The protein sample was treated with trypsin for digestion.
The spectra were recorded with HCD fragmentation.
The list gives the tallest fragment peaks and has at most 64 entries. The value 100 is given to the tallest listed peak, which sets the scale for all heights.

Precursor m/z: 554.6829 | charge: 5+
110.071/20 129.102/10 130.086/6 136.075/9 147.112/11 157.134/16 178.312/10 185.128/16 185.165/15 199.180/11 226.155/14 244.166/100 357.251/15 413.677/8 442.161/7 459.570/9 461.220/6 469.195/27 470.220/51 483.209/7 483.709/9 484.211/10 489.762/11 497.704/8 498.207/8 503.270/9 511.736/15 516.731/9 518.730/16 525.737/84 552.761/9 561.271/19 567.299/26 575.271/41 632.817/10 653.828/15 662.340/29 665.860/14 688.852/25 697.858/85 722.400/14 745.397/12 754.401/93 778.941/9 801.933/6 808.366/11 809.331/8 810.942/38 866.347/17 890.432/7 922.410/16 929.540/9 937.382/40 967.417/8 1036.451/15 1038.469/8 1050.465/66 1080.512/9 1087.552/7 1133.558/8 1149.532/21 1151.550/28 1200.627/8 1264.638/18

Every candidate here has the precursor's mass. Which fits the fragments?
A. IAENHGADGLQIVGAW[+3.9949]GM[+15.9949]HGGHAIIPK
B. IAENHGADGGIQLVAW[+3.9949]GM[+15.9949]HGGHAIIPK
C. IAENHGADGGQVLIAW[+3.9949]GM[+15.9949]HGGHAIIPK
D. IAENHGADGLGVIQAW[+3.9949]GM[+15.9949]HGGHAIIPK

C, IAENHGADGGQVLIAW[+3.9949]GM[+15.9949]HGGHAIIPK. Matched b and y ions stand at 9 for A, 10 for B, 17 for C and 9 for D.

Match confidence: 0.90
Labelled peaks: 110.071: imm. H | 129.102: y1-H2O | 130.086: y1-NH3 | 147.112: y1 | 157.134: a2 | 185.128: b2 | 226.155: y2-H2O | 244.166: y2 | 357.251: y3 | 503.270: y14 3+ | 516.731: b11-H2O 2+ | 525.737: b11 2+ | 567.299: y11 2+ | 575.271: b12 2+ | 653.828: y12-NH3 2+ | 662.340: y12 2+ | 665.860: y13-CH4SO 2+ | 697.858: y13 2+ | 722.400: y14-CH4SO 2+ | 754.401: y14 2+ | 778.941: y15-CH4SO 2+ | 808.366: b8 | 810.942: y15 2+ | 922.410: b10 | 929.540: y9 | 1050.465: b11 | 1149.532: b12